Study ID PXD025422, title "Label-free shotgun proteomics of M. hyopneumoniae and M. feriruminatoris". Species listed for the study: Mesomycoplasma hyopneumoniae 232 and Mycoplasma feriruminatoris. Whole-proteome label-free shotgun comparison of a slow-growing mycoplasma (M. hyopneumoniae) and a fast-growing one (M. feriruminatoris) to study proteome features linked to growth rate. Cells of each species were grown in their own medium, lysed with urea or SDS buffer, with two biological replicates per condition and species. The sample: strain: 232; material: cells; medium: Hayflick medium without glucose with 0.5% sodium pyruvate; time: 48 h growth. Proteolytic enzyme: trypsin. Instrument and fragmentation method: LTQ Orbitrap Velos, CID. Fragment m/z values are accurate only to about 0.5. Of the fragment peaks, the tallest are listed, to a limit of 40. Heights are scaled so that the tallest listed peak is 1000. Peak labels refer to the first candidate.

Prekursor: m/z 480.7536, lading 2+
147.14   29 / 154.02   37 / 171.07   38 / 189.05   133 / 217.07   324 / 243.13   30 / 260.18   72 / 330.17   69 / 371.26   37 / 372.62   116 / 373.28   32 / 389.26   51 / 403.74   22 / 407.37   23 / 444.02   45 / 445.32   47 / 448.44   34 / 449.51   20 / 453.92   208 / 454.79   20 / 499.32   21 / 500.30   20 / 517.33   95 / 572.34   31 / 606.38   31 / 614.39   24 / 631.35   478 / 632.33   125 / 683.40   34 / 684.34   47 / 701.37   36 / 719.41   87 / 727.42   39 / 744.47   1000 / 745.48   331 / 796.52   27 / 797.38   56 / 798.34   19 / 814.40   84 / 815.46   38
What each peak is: 147.14 is y1 | 189.05 is a2 | 217.07 is b2 | 243.13 is y2-17 | 260.18 is y2 | 330.17 is b3 | 371.26 is y3-18 | 372.62 is y6^2+ | 389.26 is y3 | 499.32 is y4-18 | 517.33 is y4 | 572.34 is b5 | 614.39 is y5-17 | 631.35 is y5 | 632.33 is y5 isotope | 683.40 is b6-18 | 684.34 is b6-17 | 701.37 is b6 | 727.42 is y6-17 | 744.47 is y6 | 745.48 is y6 isotope | 796.52 is b7-18 | 797.38 is b7-17 | 798.34 is b7-17 isotope | 814.40 is b7 | 815.46 is b7 isotope
Top hit: SELNQEIK (0.99)
Modifications: none
Chemical formula: C40H69N11O16
Calculated mass: 959.4924 Da
Precursor mass error: +0.3 ppm
Intensity explained: 83%
Bond coverage: 6 of 7
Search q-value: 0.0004
From protein: Small ribosomal subunit protein uS4 (rpsD, Q5ZZW4)
Protein's organism: Mesomycoplasma hyopneumoniae
Neutral mass: 959.493 Da